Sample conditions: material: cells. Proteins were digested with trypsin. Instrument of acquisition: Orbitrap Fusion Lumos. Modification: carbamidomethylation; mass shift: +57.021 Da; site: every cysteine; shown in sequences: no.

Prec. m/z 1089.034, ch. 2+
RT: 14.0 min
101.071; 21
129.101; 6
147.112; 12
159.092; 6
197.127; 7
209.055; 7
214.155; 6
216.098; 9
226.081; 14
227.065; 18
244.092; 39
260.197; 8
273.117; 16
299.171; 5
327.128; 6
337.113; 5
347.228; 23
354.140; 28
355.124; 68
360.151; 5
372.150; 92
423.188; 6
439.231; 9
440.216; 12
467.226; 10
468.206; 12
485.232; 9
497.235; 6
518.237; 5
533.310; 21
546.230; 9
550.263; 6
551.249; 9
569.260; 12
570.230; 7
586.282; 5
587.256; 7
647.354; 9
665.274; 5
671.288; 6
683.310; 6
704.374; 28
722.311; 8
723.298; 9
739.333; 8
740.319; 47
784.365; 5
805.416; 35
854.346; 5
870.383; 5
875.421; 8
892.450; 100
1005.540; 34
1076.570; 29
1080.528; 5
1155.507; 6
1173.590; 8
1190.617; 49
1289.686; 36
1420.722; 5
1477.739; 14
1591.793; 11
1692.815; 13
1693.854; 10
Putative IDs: {"QDQITNGMVNAISTGNWSLK": "99%"}
Calculated mass: 2176.0583 Da
Matched intensity: 85%
Bond coverage: 18 of 19
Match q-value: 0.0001
Stretches of unproven order: Q1-D2
Assignments:
101.07: a1
129.10: y1-18
147.11: y1
159.09: immonium W
216.10: a2
226.08: b2-18
227.07: b2-17
244.09: b2
260.20: y2
273.12: internal TNG
299.17: internal NAI
347.23: y3
354.14: b3-18
355.12: b3-17
360.15: internal STGN
372.15: b3
467.23: b4-18
468.21: b4-17
485.23: b4
533.31: y4
569.26: b5-17
586.28: b5
647.35: y5
683.31: b6-17
704.37: y6
739.33: b7-18
740.32: b7-17
805.42: y7
870.38: b8-18
875.42: y8-17
892.45: y8
1005.54: y9
1076.57: y10
1080.53: prec-17^2+
1155.51: b11-17
1173.59: y11-17
1190.62: y11
1289.69: y12
1420.72: y13
1477.74: y14
1591.79: y15
1692.82: y16